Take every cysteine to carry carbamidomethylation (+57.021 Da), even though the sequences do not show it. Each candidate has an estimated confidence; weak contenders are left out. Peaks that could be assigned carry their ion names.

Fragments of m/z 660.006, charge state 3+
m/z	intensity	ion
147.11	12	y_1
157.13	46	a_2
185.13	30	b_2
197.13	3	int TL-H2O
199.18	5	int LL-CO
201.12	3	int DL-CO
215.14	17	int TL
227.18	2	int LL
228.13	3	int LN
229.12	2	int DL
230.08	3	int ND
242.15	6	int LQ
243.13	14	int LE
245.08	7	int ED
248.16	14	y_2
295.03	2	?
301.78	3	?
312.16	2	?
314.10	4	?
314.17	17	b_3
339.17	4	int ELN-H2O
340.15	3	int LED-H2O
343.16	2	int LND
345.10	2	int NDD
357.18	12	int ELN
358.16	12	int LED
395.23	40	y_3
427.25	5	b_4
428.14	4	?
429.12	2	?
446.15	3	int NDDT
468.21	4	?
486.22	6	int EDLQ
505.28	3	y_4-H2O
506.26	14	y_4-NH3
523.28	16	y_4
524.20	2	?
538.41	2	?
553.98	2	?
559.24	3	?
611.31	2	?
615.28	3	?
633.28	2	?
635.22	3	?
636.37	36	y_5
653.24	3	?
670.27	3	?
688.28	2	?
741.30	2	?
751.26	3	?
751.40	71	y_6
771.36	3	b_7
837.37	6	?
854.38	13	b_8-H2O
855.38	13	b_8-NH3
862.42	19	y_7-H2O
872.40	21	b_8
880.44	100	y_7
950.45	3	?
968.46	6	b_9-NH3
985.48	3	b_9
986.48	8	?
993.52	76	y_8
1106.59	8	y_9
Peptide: ALELNDDTLLEDLQFTK, almost certain, 99%
Chemical formula: C87H140N20O32 | Theoretical neutral mass: 1976.9943 Da | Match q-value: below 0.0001 | Protein match: TPR repeat-containing protein (SMACR_07281, A0A8S8ZLY3) | Location: 289-305 | Order not fixed by the main ion series: A1-L2, N5-D7

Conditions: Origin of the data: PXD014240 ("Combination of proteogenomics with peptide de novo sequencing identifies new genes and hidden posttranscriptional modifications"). The sample material stems from Sordaria macrospora. Sample conditions: strain: R19027 (wild type); genotype: wild type; genome: PRJNA391581; material: mycelium; time: 7 days; medium: BMM liquid medium; method: trypsin digestion, pH 8. Digestion enzyme: trypsin.